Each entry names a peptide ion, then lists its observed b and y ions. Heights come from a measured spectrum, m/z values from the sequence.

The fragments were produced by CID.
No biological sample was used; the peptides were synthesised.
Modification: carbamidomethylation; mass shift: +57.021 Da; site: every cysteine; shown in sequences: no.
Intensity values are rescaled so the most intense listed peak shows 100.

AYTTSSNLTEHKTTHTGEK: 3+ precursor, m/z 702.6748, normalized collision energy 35
217.616 ... 0.13 (y4 2+)
235.108 ... 2.69 (b2)
276.155 ... 0.38 (y2)
286.145 ... 0.11 (y5 2+)
333.177 ... 0.52 (y3)
336.155 ... 3.22 (b3)
387.193 ... 1.08 (y7 2+)
434.225 ... 0.23 (y4)
437.203 ... 0.35 (b4)
519.770 ... 2.97 (y9 2+)
524.235 ... 1.00 (b5)
571.283 ... 0.35 (y5)
584.291 ... 1.92 (y10 2+)
603.275 ... 0.51 (b11 2+)
611.267 ... 1.80 (b6)
634.815 ... 3.15 (y11 2+)
667.323 ... 9.13 (b12 2+)
672.331 ... 5.16 (y6)
725.310 ... 0.13 (b7)
748.379 ... 2.99 (y13 2+)
768.370 ... 0.36 (b14 2+)
773.379 ... 3.95 (y7)
791.895 ... 16.02 (y14 2+)
835.411 ... 29.69 (y15 2+)
836.900 ... 0.93 (b15 2+)
838.394 ... 1.29 (b8)
885.935 ... 38.82 (y16 2+)
901.474 ... 0.53 (y8)
915.935 ... 1.70 (b17 2+)
936.458 ... 100.00 (y17 2+)
939.442 ... 0.67 (b9)
980.456 ... 4.28 (b18 2+)
1017.990 ... 0.82 (y18 2+)
1038.533 ... 0.51 (y9)
1068.484 ... 0.27 (b10)
1205.543 ... 0.12 (b11)

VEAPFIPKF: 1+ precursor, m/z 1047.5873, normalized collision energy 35
294.181 ... 0.99 (y2)
300.155 ... 0.77 (b3)
391.234 ... 54.74 (y3)
397.208 ... 1.46 (b4)
504.318 ... 7.87 (y4)
544.277 ... 12.35 (b5)
651.386 ... 2.38 (y5)
657.361 ... 100.00 (b6)
748.439 ... 42.58 (y6)
754.413 ... 2.47 (b7)
819.476 ... 85.94 (y7)
882.508 ... 11.79 (b8)
948.519 ... 1.93 (y8)

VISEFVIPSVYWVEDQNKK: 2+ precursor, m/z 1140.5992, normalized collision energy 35
389.251 ... 0.24 (y3)
429.234 ... 0.64 (b4)
517.309 ... 2.19 (y4)
576.303 ... 5.23 (b5)
605.299 ... 0.20 (y9 2+)
632.336 ... 1.77 (y5)
654.833 ... 0.13 (y10 2+)
675.371 ... 10.11 (b6)
698.349 ... 0.11 (y11 2+)
746.875 ... 3.59 (y12 2+)
761.379 ... 2.80 (y6)
788.455 ... 4.43 (b7)
803.417 ... 1.79 (y13 2+)
852.951 ... 1.25 (y14 2+)
860.447 ... 3.26 (y7)
885.508 ... 0.39 (b8)
926.486 ... 3.51 (y15 2+)
972.540 ... 0.42 (b9)
991.007 ... 0.97 (y16 2+)
1034.523 ... 5.19 (y17 2+)
1046.526 ... 5.26 (y8)
1067.546 ... 0.80 (b18 2+)
1071.609 ... 0.86 (b10)
1091.065 ... 0.87 (y18 2+)
1209.590 ... 9.83 (y9)
1234.672 ... 0.84 (b11)
1308.658 ... 2.01 (y10)
1395.690 ... 3.51 (y11)
1420.751 ... 0.63 (b12)
1492.743 ... 100.00 (y12)
1519.820 ... 0.72 (b13)
1605.827 ... 18.88 (y13)
1648.862 ... 0.34 (b14)
1704.896 ... 4.08 (y14)
1763.889 ... 0.65 (b15)
1851.964 ... 0.88 (y15)
1891.948 ... 0.19 (b16)
1981.007 ... 0.07 (y16)

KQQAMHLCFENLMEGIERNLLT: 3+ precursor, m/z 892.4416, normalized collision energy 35
257.161 ... 0.42 (b2)
294.152 ... 0.35 (b5 2+)
346.234 ... 1.21 (y3)
362.682 ... 1.38 (b6 2+)
373.214 ... 0.85 (y6 2+)
385.219 ... 2.41 (b3)
419.224 ... 2.44 (b7 2+)
456.257 ... 1.94 (b4)
458.267 ... 4.49 (y8 2+)
460.277 ... 2.41 (y4)
499.239 ... 5.06 (b8 2+)
572.773 ... 4.82 (b9 2+)
587.297 ... 6.77 (b5)
588.308 ... 5.06 (y10 2+)
616.378 ... 17.74 (y5)
637.294 ... 17.35 (b10 2+)
694.316 ... 9.33 (b11 2+)
724.356 ... 12.23 (b6)
745.420 ... 29.03 (y6)
750.858 ... 89.88 (b12 2+)
766.393 ... 17.67 (y13 2+)
837.440 ... 38.06 (b7)
839.927 ... 20.78 (y14 2+)
858.504 ... 27.01 (y7)
880.899 ... 100.00 (b14 2+)
909.410 ... 17.41 (b15 2+)
915.526 ... 52.30 (y8)
919.942 ... 2.42 (y15 2+)
965.952 ... 16.90 (b16 2+)
976.484 ... 5.38 (y16 2+)
1030.474 ... 34.62 (b17 2+)
1044.568 ... 29.56 (y9)
1108.524 ... 34.79 (b18 2+)
1110.534 ... 13.36 (y18 2+)
1144.539 ... 5.88 (b9)
1165.546 ... 71.75 (b19 2+)
1175.609 ... 21.42 (y10)
1210.082 ... 5.14 (y20 2+)
1273.582 ... 8.67 (b10)
1278.630 ... 18.43 (b21 2+)
1288.693 ... 4.30 (y11)
1387.625 ... 1.10 (b11)
1402.736 ... 2.85 (y12)
1500.709 ... 1.38 (b12)
1531.778 ... 1.37 (y13)
1631.749 ... 0.33 (b13)
1678.847 ... 0.89 (y14)
1817.813 ... 0.08 (b15)
1838.878 ... 0.33 (y15)

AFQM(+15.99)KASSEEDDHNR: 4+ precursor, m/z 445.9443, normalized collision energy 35
142.745 ... 0.07 (y3 3+)
175.119 ... 0.28 (y1)
181.087 ... 0.21 (y4 3+)
213.614 ... 3.87 (y3 2+)
219.113 ... 14.59 (b2)
219.430 ... 14.59 (y5 3+)
262.444 ... 1.78 (y6 3+)
271.128 ... 14.48 (y4 2+)
289.162 ... 1.46 (y2)
305.458 ... 0.23 (y7 3+)
311.655 ... 2.12 (b5 2+)
328.641 ... 2.68 (y5 2+)
334.469 ... 1.38 (y8 3+)
347.171 ... 11.41 (b3)
347.173 ... 11.41 (b6 2+)
363.479 ... 1.97 (y9 3+)
387.159 ... 4.16 (y10 3+)
390.689 ... 3.24 (b7 2+)
393.162 ... 3.86 (y6 2+)
426.221 ... 1.92 (y3)
429.857 ... 10.70 (y11 3+)
434.205 ... 3.45 (b8 2+)
457.684 ... 4.83 (y7 2+)
478.869 ... 24.07 (y12 3+)
494.207 ... 9.56 (b4)
498.726 ... 1.39 (b9 2+)
501.200 ... 16.27 (y8 2+)
521.555 ... 100.00 (y13 3+)
536.219 ... 2.00 (b14 3+)
541.248 ... 0.48 (y4)
544.716 ... 34.11 (y9 2+)
563.248 ... 0.77 (b10 2+)
570.578 ... 39.18 (y14 3+)
580.234 ... 3.78 (y10 2+)
620.761 ... 5.76 (b11 2+)
622.302 ... 2.03 (b5)
644.282 ... 1.38 (y11 2+)
656.275 ... 0.84 (y5)
678.275 ... 1.16 (b12 2+)
693.339 ... 0.85 (b6)
717.799 ... 0.40 (y12 2+)
780.371 ... 0.58 (b7)
785.317 ... 0.43 (y6)
867.403 ... 0.18 (b8)
914.360 ... 0.07 (y7)
996.445 ... 0.11 (b9)

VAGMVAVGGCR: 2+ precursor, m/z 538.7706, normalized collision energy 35
171.113 ... 9.14 (b2)
175.119 ... 1.62 (y1)
228.134 ... 9.65 (b3)
274.634 ... 0.19 (y5 2+)
310.153 ... 0.85 (y6 2+)
335.150 ... 3.81 (y2)
359.175 ... 28.69 (b4)
392.171 ... 27.71 (y3)
425.207 ... 3.50 (y8 2+)
449.193 ... 100.00 (y4)
453.718 ... 11.15 (y9 2+)
458.243 ... 46.97 (b5)
489.236 ... 8.23 (y10 2+)
529.280 ... 88.72 (b6)
548.261 ... 48.90 (y5)
619.298 ... 98.14 (y6)
628.349 ... 60.64 (b7)
685.370 ... 18.88 (b8)
718.366 ... 60.74 (y7)
742.392 ... 4.34 (b9)
849.407 ... 4.39 (y8)
902.422 ... 3.86 (b10)
906.428 ... 26.17 (y9)
977.466 ... 2.69 (y10)